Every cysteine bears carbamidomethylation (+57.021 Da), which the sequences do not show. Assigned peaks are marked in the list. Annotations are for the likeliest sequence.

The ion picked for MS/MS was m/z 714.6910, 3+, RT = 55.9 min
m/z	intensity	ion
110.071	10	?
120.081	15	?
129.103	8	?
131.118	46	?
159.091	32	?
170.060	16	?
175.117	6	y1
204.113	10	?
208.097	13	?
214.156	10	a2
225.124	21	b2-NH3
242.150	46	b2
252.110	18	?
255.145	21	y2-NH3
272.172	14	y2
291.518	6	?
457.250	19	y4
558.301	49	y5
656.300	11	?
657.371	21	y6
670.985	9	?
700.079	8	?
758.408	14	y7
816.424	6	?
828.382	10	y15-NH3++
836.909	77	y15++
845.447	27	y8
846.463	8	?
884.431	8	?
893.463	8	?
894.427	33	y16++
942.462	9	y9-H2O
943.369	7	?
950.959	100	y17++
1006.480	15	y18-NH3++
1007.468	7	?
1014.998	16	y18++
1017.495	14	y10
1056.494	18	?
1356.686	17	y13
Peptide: LQLDCRPLEGN(deam)STVTGQPR
Reliability: 0.95
Modified residues: deamidation on N11
Calculated mass: 2141.0535 Da
Bond coverage: 13 of 18
Neutral mass: 2141.051 Da

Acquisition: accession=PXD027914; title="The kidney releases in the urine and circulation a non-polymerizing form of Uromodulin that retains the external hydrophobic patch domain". The sample derives from Homo sapiens. The sample: material: urine; method: Orbitrap Exploris 480, FAIMS 3 compensation voltages, 180 min gradient. Protease: trypsin. The fragmentation method was HCD.